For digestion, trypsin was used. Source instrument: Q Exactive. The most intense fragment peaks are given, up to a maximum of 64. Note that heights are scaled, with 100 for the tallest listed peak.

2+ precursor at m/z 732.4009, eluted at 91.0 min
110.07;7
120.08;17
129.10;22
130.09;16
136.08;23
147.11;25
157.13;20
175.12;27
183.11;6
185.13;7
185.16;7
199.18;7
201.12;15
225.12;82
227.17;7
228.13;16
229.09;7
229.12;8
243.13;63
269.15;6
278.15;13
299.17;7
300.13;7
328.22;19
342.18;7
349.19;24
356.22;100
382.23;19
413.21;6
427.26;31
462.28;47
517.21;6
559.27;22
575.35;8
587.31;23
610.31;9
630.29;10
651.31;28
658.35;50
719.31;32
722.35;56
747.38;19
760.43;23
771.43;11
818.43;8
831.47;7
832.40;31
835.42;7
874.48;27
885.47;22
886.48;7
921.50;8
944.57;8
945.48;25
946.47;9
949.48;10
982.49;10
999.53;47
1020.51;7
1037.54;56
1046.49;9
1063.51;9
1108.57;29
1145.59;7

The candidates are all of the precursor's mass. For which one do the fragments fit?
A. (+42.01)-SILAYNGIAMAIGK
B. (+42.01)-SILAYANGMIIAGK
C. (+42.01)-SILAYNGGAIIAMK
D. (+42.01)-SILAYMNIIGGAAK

C fits best.

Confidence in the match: very strong, 99%
Ions assigned: 147.11 y1+; 278.15 y2+; 349.19 y3+; 462.28 y4+; 575.35 y5+; 760.43 y8+; 874.48 y9+; 1037.54 y10+; 1108.57 y11+; 243.13 b2+; 356.22 b3+; 427.26 b4+; 129.10 y1-H2O+; 130.09 y1-NH3+; 1020.51 y10-NH3+; 225.12 b2-H2O+; 328.22 a3+; 157.13 LA-CO internal; 185.13 LA internal; 199.18 IL-CO internal; 227.17 IL internal; 229.09 NGG internal; 299.17 GGAI internal; 300.13 NGGA internal; 136.08 Imm-Y